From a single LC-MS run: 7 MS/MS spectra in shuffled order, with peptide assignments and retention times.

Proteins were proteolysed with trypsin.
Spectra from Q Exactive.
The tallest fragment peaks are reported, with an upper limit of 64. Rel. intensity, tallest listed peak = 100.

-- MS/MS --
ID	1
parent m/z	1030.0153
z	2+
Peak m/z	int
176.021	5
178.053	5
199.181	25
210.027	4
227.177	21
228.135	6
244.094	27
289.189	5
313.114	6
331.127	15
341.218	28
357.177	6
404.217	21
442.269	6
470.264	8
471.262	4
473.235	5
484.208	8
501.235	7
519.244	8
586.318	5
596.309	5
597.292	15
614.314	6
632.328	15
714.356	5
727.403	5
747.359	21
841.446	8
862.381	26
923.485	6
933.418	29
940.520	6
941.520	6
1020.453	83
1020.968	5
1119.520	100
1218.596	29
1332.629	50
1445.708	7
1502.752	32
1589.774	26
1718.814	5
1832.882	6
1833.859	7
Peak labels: {"a2": 199.181, "b2": 227.177, "internal-IN": 228.135, "internal-NE": 244.094, "y3": 289.189, "internal-NES-H2O": 313.114, "internal-NES": 331.127, "b3": 341.218, "internal-INE": 357.177, "y4": 404.217, "a4": 442.269, "b4": 470.264, "y5-H2O": 501.235, "y5": 519.244, "b6-H2O": 596.309, "b6-NH3": 597.292, "b6": 614.314, "y6": 632.328, "y14-H2O++": 714.356, "b7": 727.403, "y7": 747.359, "b8": 841.446, "y8": 862.381, "b9-NH3": 923.485, "y9": 933.418, "b9": 940.520, "b9 13C": 941.520, "y10": 1020.453, "y11": 1119.520, "y12": 1218.596, "y13": 1332.629, "y14": 1445.708, "y15": 1502.752, "y16": 1589.774, "y17": 1718.814, "y18": 1832.882}
Call: IINESGLNVVSADDLDDAAK (99%)
Eluted at 100.1 min

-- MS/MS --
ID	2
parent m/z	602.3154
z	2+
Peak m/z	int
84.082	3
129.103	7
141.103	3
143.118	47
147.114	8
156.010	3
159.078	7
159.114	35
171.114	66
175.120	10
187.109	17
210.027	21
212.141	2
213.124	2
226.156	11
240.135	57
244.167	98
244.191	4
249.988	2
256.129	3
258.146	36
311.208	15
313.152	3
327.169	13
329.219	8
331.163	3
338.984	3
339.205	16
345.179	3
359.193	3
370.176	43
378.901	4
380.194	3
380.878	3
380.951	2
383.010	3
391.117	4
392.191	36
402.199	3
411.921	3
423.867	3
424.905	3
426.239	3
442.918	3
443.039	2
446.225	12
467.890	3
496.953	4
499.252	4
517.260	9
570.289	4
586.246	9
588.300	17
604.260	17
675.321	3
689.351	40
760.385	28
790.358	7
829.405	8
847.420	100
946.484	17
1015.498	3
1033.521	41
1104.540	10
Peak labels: {"K-NH3 immonium": 84.082, "y1-H2O": 129.103, "a2": 143.118, "y1": 147.114, "internal-AS": 159.078, "internal-SV-CO": 159.114, "b2": 171.114, "internal-SV": 187.109, "y2-H2O": 226.156, "b3-H2O": 240.135, "y2": 244.167, "b3": 258.146, "internal-SATA": 331.163, "b4-H2O": 339.205, "y7++": 345.179, "y3": 359.193, "b5-H2O": 426.239, "y4": 446.225, "y5-H2O": 499.252, "y5": 517.260, "y6-H2O": 570.289, "y6": 588.300, "y7": 689.351, "y8": 760.385, "y9-H2O": 829.405, "y9": 847.420, "y10": 946.484, "y11-H2O": 1015.498, "y11": 1033.521}
Call: VASVSATAASDPK (99%)
Eluted at 32.8 min

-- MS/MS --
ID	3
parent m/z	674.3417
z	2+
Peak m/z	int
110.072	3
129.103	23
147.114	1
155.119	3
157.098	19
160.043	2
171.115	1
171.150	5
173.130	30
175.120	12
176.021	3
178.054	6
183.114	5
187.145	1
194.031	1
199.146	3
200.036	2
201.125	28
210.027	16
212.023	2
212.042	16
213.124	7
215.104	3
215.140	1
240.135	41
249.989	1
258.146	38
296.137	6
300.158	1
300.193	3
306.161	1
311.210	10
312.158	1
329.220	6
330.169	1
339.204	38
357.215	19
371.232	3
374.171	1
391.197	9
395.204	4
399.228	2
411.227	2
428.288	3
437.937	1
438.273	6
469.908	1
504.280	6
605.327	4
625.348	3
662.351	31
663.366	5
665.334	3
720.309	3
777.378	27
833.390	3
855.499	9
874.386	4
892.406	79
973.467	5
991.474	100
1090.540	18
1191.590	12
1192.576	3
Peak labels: {"a2": 129.103, "b2": 157.098, "internal-VV-CO": 171.150, "internal-VT-CO": 173.130, "y1": 175.120, "internal-VT-H2O": 183.114, "internal-TI-CO": 187.145, "internal-VV": 199.146, "internal-VT": 201.125, "internal-VD": 215.104, "internal-TI": 215.140, "b3-H2O": 240.135, "b3": 258.146, "internal-VTV": 300.193, "internal-ISE-H2O": 312.158, "a4": 329.220, "internal-ISE": 330.169, "b4-H2O": 339.204, "b4": 357.215, "y3-NH3": 374.171, "y3": 391.197, "b5-H2O": 438.273, "y4": 504.280, "y5": 605.327, "y6": 662.351, "prec-H2O++": 665.334, "y7": 777.378, "y8": 892.406, "y9-H2O": 973.467, "y9": 991.474, "y10": 1090.540, "y11": 1191.590}
Call: GVTVVDDGTISER (99%)
Eluted at 65.7 min

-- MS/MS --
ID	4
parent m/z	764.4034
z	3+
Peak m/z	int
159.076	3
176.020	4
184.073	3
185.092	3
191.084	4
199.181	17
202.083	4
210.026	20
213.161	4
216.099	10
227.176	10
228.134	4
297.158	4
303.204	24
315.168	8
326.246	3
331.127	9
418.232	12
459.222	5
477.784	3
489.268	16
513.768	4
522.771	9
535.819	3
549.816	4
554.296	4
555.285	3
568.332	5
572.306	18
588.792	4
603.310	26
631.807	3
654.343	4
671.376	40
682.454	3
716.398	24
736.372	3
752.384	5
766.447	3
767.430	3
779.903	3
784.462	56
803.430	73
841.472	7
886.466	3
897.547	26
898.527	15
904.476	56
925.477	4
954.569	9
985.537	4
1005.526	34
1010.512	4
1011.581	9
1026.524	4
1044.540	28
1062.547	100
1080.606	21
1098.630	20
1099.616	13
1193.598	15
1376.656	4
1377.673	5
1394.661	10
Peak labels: {"internal-GT": 159.076, "internal-GGS-H2O": 184.073, "internal-IL-CO": 199.181, "internal-GGS": 202.083, "internal-LV": 213.161, "b2": 216.099, "internal-IL": 227.176, "internal-LN": 228.134, "internal-SLN-H2O": 297.158, "y3": 303.204, "internal-SLN": 315.168, "internal-LVI": 326.246, "b3": 331.127, "y4": 418.232, "b4": 459.222, "b9++": 477.784, "y5": 489.268, "y11-H2O++": 522.771, "b11++": 549.816, "b5-H2O": 554.296, "b5-NH3": 555.285, "b5": 572.306, "y12-NH3++": 588.792, "y6": 603.310, "y13-H2O++": 631.807, "b6-NH3": 654.343, "b6": 671.376, "y7": 716.398, "b15-NH3++": 736.372, "b7-H2O": 766.447, "b7-NH3": 767.430, "b16-NH3++": 779.903, "b7": 784.462, "y8": 803.430, "y9-H2O": 886.466, "b8": 897.547, "y9": 904.476, "b9": 954.569, "y10": 1005.526, "b10": 1011.581, "y11-H2O": 1044.540, "y11": 1062.547, "b11-H2O": 1080.606, "b11": 1098.630, "y12": 1193.598, "y15-H2O": 1376.656, "y15": 1394.661}
Call: TNDKLVILGGSMGTTSLNADGVK (99%)
Eluted at 100.1 min

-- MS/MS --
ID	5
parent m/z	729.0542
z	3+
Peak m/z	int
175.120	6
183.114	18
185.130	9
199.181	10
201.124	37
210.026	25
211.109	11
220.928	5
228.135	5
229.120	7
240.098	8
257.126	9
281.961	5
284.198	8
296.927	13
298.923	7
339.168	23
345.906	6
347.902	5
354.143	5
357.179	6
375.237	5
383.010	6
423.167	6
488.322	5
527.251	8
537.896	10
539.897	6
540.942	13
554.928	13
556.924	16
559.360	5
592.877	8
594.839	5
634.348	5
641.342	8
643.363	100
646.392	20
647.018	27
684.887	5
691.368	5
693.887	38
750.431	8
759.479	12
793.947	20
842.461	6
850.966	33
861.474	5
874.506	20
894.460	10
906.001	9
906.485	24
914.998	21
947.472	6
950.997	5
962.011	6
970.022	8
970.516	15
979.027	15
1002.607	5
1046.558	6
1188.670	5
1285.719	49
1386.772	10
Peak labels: {"y1": 175.120, "internal-AL": 185.130, "a2": 201.124, "b2-H2O": 211.109, "internal-VQ": 228.135, "b2": 229.120, "internal-QQ": 257.126, "internal-ALV": 284.198, "b3-H2O": 339.168, "b3": 357.179, "y3": 375.237, "y4": 488.322, "internal-PGEKD": 527.251, "y5": 559.360, "y11++": 594.839, "y12++": 643.363, "y6": 646.392, "y13-H2O++": 684.887, "y13++": 693.887, "y14++": 750.431, "y7": 759.479, "y15++": 793.947, "y16-NH3++": 842.461, "y16++": 850.966, "y8": 874.506, "y17-H2O++": 906.001, "y17-NH3++": 906.485, "y17++": 914.998, "y18-H2O++": 970.022, "y18-NH3++": 970.516, "y18++": 979.027, "y9": 1002.607, "y11": 1188.670, "y12": 1285.719, "y13": 1386.772}
Call: EVQQNSLTPGEKDLSALVTR (99%)
Eluted at 95.8 min

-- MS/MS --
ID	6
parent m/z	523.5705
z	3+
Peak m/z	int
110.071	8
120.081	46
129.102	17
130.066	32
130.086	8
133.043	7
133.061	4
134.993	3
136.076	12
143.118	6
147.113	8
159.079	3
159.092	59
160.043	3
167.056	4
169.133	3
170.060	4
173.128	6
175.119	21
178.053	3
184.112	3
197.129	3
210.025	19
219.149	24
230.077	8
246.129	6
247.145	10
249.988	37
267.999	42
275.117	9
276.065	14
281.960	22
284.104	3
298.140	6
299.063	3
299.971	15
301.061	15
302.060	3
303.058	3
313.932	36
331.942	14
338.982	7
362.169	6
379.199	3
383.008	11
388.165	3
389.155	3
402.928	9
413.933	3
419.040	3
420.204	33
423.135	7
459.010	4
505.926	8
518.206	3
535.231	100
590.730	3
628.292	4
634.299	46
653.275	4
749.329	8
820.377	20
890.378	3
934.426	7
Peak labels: {"F immonium": 120.081, "C(cam) immonium": 133.043, "W immonium": 159.092, "y1": 175.119, "a2": 219.149, "internal-DN": 230.077, "b2": 247.145, "internal-DC(cam)": 276.065, "b3": 362.169, "internal-C(cam)LN": 388.165, "y3": 420.204, "internal-FDC(cam)": 423.135, "y4-NH3": 518.206, "y4": 535.231, "y5": 634.299, "y10-NH3++": 653.275, "b6": 749.329, "y6": 820.377, "y7": 934.426}
Call: VFDC(cam)LNWVDNMR (99%)
Eluted at 116.1 min

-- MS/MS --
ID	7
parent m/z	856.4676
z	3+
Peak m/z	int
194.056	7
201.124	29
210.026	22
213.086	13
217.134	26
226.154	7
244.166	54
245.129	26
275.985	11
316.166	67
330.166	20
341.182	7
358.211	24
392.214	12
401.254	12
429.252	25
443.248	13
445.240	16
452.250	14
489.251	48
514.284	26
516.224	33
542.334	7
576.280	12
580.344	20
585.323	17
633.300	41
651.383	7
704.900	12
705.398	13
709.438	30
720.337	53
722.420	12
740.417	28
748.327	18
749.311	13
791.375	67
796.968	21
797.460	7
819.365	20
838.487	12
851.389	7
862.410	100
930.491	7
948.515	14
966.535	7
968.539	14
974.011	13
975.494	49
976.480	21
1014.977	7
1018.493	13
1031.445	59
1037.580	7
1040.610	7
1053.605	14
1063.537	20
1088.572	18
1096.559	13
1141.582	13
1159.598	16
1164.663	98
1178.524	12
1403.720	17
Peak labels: {"b2": 201.124, "internal-PF-CO": 217.134, "y2-H2O": 226.154, "y2": 244.166, "internal-PF": 245.129, "internal-PFA": 316.166, "b3": 330.166, "y3-NH3": 341.182, "y3": 358.211, "internal-PFAL": 429.252, "b4": 443.248, "y4": 445.240, "internal-PASPV": 452.250, "b5": 514.284, "internal-PFALL": 542.334, "y5": 576.280, "b6": 585.323, "y6": 633.300, "b14++": 704.900, "b14++ 13C": 705.398, "y7": 720.337, "b15++": 740.417, "y8": 791.375, "b16++": 796.968, "y9": 862.410, "b10": 968.539, "y10": 975.494, "y11": 1088.572, "y12-H2O": 1141.582, "y12": 1159.598, "b12": 1164.663, "y14": 1403.720}
Call: SLEIAAKPASPVPFALLAASGMSNPK (85%); alternatively SIEIAAKPASPVPFALLAASGMSNPK (10%)
The I/L forms fit the peaks equally well.
Eluted at 118.2 min